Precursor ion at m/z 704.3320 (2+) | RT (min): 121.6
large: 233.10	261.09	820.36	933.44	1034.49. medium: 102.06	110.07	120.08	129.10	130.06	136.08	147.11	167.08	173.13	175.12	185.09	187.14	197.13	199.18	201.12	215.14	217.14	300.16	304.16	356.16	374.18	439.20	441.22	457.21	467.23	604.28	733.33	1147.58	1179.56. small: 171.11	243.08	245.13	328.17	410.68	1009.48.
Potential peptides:
- EMLTLSEYHER (99%)
Modified residues: none; Mass error: -0.4 ppm; Intensity explained: 76%; Organism: Homo sapiens; Residues whose order the peaks leave open: E1-M2
Fragment matches:
mz,ion
102.06,a1
110.07,imm. H
136.08,imm. Y
173.13,internal LS-CO
175.12,y1
187.14,internal LT-CO
197.13,internal LT-H2O
201.12,internal LS
215.14,internal LT
217.14,internal ML-CO
233.10,a2
243.08,b2-H2O
245.13,internal ML
261.09,b2
304.16,y2
356.16,b3-H2O
374.18,b3
410.68,y6 2+
441.22,y3
457.21,b4-H2O
467.23,y7 2+
604.28,y4
733.33,y5
820.36,y6
933.44,y7
1034.49,y8
1147.58,y9

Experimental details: Species: Homo sapiens. Recorded for this sample: material: ejaculated spermatozoa. Proteins were digested with trypsin. Ion dissociation was performed by HCD.